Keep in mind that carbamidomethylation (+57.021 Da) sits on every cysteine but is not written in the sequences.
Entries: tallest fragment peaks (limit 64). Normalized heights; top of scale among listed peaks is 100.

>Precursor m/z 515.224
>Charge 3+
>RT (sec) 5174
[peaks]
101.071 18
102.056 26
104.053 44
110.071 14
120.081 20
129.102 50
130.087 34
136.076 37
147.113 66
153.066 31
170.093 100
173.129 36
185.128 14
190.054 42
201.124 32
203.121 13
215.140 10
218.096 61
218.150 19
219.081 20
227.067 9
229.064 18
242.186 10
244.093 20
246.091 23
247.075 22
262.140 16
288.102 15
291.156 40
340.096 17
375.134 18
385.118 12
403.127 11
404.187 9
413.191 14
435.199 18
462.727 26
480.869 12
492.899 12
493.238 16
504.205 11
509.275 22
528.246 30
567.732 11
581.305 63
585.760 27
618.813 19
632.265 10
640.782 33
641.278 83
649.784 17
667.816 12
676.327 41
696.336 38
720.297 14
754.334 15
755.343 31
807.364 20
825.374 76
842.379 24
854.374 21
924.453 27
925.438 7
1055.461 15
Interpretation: NMQDMVEDYRN(deam)K (99%)
Modified residues: deamidation on N11 | Formula: C62H98N18O24S2 | Observed mass: 1542.650 Da
Identified fragments:
101.071  imm. Q
102.056  imm. E
104.053  imm. M
129.102  y1-H2O
130.087  y1-NH3
136.076  imm. Y
147.113  y1
218.096  a2
219.081  int(DM-CO)
229.064  b2-NH3
244.093  int(QD)
246.091  b2
247.075  int(DM)
262.140  y2
291.156  y4++
375.134  int(MQD)
404.187  y6-H2O++
413.191  y6++
435.199  int(DYR)
462.727  y7++
528.246  y8++
581.305  y4
585.760  y9++
640.782  y10-H2O++
641.278  y10-NH3++
649.784  y10++
696.336  y5
807.364  y6-H2O
825.374  y6

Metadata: Sample species: Homo sapiens. Sample conditions: material: colorectal tissue, microdissected cells (FFPE); clinical group: cancer. The proteins underwent trypsin digestion. For these spectra the fragmentation method was HCD.